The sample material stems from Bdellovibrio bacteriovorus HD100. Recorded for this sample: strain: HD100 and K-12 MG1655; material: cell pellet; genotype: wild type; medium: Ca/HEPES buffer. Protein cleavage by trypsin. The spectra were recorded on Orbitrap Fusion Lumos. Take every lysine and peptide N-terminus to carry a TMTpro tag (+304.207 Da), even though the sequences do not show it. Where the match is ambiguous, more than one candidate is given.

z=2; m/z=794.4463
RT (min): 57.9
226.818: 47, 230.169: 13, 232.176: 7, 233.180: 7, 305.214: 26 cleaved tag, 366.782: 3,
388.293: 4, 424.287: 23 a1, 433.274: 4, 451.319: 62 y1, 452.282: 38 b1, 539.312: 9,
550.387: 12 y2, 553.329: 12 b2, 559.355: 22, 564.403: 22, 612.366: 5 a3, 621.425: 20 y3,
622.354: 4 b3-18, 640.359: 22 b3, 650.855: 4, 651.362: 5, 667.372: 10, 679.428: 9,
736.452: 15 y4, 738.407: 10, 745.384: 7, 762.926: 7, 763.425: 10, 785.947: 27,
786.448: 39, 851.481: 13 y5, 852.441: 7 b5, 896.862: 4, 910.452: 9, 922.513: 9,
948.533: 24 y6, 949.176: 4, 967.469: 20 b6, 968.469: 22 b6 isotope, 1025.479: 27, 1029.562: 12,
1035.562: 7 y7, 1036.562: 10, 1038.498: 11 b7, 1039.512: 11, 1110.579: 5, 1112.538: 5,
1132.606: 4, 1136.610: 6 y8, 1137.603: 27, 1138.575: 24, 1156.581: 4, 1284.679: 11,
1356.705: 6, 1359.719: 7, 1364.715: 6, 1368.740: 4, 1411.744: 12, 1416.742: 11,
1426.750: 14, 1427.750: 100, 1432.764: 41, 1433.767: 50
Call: FTSPDDAVK - confident
Elemental formula: C59[13C]14H116N12[15N]4O22 | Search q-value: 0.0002 | Protein: Ribose 5-phosphate isomerase B (rpiB, Q6MLK0) | Location: 122-130 | Protein's organism: Bdellovibrio bacteriovorus | Measured neutral mass: 1586.878 Da